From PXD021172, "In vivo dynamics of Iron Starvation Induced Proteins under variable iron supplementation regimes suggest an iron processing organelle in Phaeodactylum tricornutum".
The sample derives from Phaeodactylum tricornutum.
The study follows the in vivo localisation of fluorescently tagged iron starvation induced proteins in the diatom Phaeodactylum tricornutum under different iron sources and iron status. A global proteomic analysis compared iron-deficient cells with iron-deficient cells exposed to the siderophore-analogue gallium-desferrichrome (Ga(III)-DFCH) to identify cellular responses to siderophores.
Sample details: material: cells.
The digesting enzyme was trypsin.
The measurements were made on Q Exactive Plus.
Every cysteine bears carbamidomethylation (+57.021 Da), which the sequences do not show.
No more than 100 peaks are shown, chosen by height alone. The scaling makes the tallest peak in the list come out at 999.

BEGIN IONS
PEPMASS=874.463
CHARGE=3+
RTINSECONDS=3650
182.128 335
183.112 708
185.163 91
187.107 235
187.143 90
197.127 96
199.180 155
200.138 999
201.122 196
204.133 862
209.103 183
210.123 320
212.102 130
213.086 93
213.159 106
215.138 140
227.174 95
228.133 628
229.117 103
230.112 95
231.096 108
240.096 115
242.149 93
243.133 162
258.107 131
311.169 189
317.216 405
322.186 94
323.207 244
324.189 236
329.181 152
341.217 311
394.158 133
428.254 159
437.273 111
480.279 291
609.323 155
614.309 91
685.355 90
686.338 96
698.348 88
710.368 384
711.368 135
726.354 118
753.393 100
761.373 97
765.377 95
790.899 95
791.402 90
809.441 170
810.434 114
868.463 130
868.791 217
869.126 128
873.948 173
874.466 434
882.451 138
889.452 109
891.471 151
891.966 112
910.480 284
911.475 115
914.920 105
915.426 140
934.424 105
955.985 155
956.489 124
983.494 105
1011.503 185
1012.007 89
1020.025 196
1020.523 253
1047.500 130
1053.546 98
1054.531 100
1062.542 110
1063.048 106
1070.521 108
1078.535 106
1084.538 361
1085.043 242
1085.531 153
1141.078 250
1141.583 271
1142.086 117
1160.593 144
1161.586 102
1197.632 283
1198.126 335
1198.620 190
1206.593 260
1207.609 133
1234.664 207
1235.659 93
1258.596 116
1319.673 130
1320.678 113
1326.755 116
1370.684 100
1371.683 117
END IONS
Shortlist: unknown